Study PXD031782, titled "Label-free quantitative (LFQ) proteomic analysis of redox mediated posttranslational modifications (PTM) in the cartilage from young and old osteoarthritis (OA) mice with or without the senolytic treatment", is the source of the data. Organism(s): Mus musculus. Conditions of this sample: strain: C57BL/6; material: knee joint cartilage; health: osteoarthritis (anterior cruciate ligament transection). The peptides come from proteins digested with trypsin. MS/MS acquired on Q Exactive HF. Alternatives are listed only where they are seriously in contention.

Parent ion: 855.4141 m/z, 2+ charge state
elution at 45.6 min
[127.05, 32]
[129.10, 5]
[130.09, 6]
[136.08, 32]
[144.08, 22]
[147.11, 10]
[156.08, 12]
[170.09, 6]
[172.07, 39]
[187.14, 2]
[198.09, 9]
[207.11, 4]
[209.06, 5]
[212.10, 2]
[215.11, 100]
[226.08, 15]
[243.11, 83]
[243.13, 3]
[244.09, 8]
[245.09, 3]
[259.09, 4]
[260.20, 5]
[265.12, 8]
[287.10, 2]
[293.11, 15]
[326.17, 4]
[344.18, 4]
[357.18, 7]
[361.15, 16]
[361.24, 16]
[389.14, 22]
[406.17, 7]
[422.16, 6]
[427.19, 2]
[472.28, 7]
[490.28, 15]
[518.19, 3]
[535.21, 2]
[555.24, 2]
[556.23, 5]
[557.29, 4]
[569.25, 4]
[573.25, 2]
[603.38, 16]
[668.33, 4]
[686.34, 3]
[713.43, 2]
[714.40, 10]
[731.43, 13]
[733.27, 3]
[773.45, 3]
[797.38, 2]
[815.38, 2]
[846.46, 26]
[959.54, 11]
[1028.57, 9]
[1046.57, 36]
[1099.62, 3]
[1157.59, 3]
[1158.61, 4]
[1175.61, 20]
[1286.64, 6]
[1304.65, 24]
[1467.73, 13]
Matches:
#1 (+57.02)-NAYEESLDQLETLK | fair
Neutral mass: 1708.814 Da
Labelled peaks: y_1-H2O 129.10, y_1-NH3 130.09, Y immonium 136.08, a_1 144.08, y_1 147.11, b_1 172.07, a_2 215.11, b_2-NH3 226.08, b_2 243.11, internal LE 243.13, internal DQ 244.09, internal EE 259.09, y_2 260.20, internal YE-CO 265.12, internal YE 293.11, internal LET-H2O 326.17, internal LET 344.18, internal LDQ 357.18, y_3 361.24, b_3-NH3 389.14, b_3 406.17, internal YEE 422.16, y_4-H2O 472.28, y_4 490.28, b_4-NH3 518.19, b_4 535.21, y_5 603.38, y_6-H2O 713.43, y_6-NH3 714.40, y_6 731.43, b_6-H2O 733.27, y_7 846.46, y_8 959.54, y_9-H2O 1028.57, y_9 1046.57, y_10-H2O 1157.59, y_10 1175.61, y_11-H2O 1286.64, y_11 1304.65, y_12 1467.73